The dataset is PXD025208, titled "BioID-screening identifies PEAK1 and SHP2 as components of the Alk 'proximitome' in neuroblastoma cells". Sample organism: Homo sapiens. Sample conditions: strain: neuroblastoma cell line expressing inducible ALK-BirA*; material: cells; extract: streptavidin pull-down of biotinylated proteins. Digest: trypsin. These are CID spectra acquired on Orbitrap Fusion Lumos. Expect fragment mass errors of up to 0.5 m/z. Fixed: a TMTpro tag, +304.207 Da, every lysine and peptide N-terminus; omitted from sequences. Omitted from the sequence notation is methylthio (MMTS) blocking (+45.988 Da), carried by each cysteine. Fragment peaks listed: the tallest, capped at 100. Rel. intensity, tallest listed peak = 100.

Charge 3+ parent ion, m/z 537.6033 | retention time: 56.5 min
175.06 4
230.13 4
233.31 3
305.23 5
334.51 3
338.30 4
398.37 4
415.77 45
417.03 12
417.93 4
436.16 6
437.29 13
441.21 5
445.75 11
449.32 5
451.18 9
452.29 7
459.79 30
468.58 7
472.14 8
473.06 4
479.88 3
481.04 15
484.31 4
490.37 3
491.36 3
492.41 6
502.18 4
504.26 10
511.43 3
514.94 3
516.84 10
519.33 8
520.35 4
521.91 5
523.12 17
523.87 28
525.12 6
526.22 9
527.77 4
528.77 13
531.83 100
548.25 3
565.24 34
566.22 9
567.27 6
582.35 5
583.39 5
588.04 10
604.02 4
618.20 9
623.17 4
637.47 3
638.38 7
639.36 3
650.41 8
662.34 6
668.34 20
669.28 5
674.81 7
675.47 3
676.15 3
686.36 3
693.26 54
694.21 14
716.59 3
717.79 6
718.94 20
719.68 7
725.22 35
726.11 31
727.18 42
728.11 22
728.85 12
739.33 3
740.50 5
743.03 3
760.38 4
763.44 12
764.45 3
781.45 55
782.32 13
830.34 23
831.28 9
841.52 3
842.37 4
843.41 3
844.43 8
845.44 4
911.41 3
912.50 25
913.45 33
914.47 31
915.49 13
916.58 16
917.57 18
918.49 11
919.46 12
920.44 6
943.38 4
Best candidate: MMTLHQQCIR
P(correct): 0.99
PTMs: only the fixed ones
Molecular formula: C60[13C]7H116N18[15N]2O17S4
Monoisotopic mass: 1609.7886 Da
Error: -0.3 ppm
Share of listed intensity explained: 46%
Protein: Elongin-A (ELOA, Q14241)
Position in protein: 548-557
Precursor neutral mass: 1609.788 Da
Ions assigned:
y1	175.06
y3	437.29
y4	565.24
y5	693.26
y6	830.34
y6^2	415.77
y7	943.38
y7^2	472.14
b1	436.16
b3	668.34
b4	781.45
b5^2	459.79
b6^2	523.87
b7^2	588.04
b8^2	662.34
b9^2	718.94
y4-NH3	548.25
b3-H2O	650.41
b4-H2O	763.44
precursor-H2O^3	531.83
y4 isotope	566.22
b3 isotope	669.28
y5 isotope	694.21
b4-H2O isotope	764.45
b4 isotope	782.32
y6 isotope	831.28